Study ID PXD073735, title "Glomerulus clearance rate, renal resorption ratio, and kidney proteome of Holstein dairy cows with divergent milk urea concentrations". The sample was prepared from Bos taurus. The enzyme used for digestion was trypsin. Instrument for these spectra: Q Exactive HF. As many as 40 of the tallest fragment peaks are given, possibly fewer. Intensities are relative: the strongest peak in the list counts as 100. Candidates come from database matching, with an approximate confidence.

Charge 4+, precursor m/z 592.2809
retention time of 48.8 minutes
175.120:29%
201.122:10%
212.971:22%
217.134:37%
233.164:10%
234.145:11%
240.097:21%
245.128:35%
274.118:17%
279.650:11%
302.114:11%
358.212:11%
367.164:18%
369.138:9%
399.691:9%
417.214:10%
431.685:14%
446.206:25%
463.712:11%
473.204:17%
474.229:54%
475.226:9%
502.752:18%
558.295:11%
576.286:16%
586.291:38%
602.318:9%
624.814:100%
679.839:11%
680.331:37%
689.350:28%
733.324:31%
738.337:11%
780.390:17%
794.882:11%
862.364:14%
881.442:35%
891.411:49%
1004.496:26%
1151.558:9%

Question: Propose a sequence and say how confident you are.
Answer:
  IPM[Oxidation]DIM[Oxidation]EQQPFLSDSKPSDR (confidence 0.98)

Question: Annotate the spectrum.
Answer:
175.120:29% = y1
201.122:10% = LS internal
212.971:22% = ?
217.134:37% = PF-CO internal
233.164:10% = ?
234.145:11% = ?
240.097:21% = ?
245.128:35% = PF internal
274.118:17% = ?
279.650:11% = ?
302.114:11% = ?
358.212:11% = PFL internal
367.164:18% = ?
369.138:9% = ?
399.691:9% = ?
417.214:10% = ?
431.685:14% = ?
446.206:25% = y8++
463.712:11% = ?
473.204:17% = b4
474.229:54% = y4
475.226:9% = ?
502.752:18% = y9++
558.295:11% = a5
576.286:16% = y10++
586.291:38% = b5
602.318:9% = y5
624.814:100% = y11++
679.839:11% = y12-H2O++
680.331:37% = y12-NH3++
689.350:28% = y6
733.324:31% = b6
738.337:11% = ?
780.390:17% = ?
794.882:11% = ?
862.364:14% = b7
881.442:35% = ?
891.411:49% = y8
1004.496:26% = y9
1151.558:9% = y10

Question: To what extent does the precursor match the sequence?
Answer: That is an error of +0.6 ppm, since the calculated m/z is 592.2805.

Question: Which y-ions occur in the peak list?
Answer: y1, y4, y5, y6, y8, y9, y10 and y11.